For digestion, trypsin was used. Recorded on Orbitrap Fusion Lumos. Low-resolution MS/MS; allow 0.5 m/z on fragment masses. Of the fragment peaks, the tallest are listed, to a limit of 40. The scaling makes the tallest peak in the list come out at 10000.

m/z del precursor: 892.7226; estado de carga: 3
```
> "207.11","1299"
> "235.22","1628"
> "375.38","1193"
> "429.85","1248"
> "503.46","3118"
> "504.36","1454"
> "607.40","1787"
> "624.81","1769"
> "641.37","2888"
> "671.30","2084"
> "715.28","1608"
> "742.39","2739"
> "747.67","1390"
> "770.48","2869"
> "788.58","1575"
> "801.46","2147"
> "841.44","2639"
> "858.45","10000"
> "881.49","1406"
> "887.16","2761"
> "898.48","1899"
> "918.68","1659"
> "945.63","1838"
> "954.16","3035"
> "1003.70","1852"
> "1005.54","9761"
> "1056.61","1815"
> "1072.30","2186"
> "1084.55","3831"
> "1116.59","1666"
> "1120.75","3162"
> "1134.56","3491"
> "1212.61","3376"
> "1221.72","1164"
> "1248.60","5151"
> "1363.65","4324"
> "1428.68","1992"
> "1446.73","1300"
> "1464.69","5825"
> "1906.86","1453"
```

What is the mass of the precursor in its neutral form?
That works out to 2675.146 Da: (m/z − 1.00728) × 3.

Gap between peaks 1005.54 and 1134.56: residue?
The residue matching the gap of 129.02 is glutamate (E), residue mass 129.04.

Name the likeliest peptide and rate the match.
YADSPHVAGWQTDNEFGC[Carbamidomethyl]HETVR (very high, 99%)

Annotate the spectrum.
  375.38 y3
  504.36 y4
  641.37 y5
  801.46 y6
  858.45 y7
  429.85 y7^2+
  1005.54 y8
  503.46 y8^2+
  1134.56 y9
  1248.60 y10
  624.81 y10^2+
  1363.65 y11
  1464.69 y12
  918.68 y15^2+
  1906.86 y16
  954.16 y16^2+
  1003.70 y17^2+
  1072.30 y18^2+
  1120.75 y19^2+
  747.67 y19^3+
  1221.72 y21^2+
  235.22 b2
  671.30 b6
  770.48 b7
  841.44 b8
  898.48 b9
  1084.55 b10
  1212.61 b11
  1428.68 b13
  1116.59 y9-18
  207.11 a2
  742.39 a7
  1056.61 a10
  715.28 y18^3+ or b13^2+
  887.16 prec-18^3+

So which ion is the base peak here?
What appears at m/z 858.45 is y7, namely the last 7 residues (GCHETVR), charge 1+.

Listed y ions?
y3, y4, y5, y6, y7, y8, y9, y10, y11, y12, y15, y16, y17, y18, y19 and y21.

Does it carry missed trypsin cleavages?
Zero missed sites.